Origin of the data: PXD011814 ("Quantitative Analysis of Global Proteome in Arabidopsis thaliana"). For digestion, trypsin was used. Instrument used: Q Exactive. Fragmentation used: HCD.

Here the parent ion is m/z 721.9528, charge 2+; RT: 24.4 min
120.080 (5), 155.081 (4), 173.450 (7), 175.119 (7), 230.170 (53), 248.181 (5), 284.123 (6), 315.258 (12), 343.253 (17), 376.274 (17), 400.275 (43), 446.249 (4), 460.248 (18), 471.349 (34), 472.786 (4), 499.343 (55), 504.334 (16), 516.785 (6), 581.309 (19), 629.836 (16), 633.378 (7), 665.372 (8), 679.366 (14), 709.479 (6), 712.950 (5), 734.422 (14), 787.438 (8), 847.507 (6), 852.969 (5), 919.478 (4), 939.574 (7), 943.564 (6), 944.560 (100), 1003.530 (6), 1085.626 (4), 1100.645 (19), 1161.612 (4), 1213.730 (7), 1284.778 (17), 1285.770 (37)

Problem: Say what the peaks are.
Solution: 376.27 (y_1 +K[TMT6plex]), 504.33 (y_2 +Q), 633.38 (y_3 +E), 734.42 (y_4 +T), 847.51 (y_5 +L), 944.56 (y_6 +P), 472.79 (y_6^2), 1100.65 (y_8 +GV), 343.25 (b_1 +[TMT6plex]-L), 400.28 (b_2 +G), 499.34 (b_3 +V), 709.48 (b_5 +PL), 939.57 (b_7 +TE), 315.26 (a_1), 471.35 (a_3), 712.95 (parent-18^2), 230.17 (intact tag)

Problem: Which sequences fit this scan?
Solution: [TMT6plex]-LGVPLTEQK[TMT6plex]
ID confidence: almost certain

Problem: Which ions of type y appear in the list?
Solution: y1, y2, y3, y4, y5, y6 and y8.

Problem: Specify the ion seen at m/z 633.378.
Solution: At m/z 633.378 the ion is y_3, which denotes the last 3 residues (EQK), charge 1+.

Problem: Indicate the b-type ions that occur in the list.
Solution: b1, b2, b3, b5 and b7.